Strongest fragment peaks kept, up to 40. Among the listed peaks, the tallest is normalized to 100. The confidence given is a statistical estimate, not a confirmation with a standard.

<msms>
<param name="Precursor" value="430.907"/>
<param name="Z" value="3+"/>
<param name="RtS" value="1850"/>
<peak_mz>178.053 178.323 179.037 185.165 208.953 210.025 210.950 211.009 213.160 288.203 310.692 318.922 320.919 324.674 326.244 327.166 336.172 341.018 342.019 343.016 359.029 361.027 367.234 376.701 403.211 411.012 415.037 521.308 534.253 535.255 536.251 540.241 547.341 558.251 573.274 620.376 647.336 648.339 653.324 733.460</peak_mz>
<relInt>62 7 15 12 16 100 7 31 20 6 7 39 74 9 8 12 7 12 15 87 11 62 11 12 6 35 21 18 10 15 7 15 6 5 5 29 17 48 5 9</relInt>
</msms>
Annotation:
y4 521.31
y5 +V 620.38
y5++ 310.69
y6 +L 733.46
y6++ 367.23
b5 558.25
b6++ +L 336.17
b5-H2O 540.24
b6-H2O 653.32
b6-H2O++ 327.17
b7-H2O++ 376.70
Peptide call: EKNDALVNLFK
Match confidence: 0.90
Alternative assignments: none
PTMs: none | Chemical formula: C58H95N15O18 | Calculated mass: 1289.6980 Da | Explained intensity: 15% | Observed mass: 1289.699 Da | Residues the ladder does not order: E1-A5, N8-K11

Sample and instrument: Sample origin: Staphylococcus aureus. The sample was digested using trypsin. Fragmentation: CID; instrument: LTQ Orbitrap.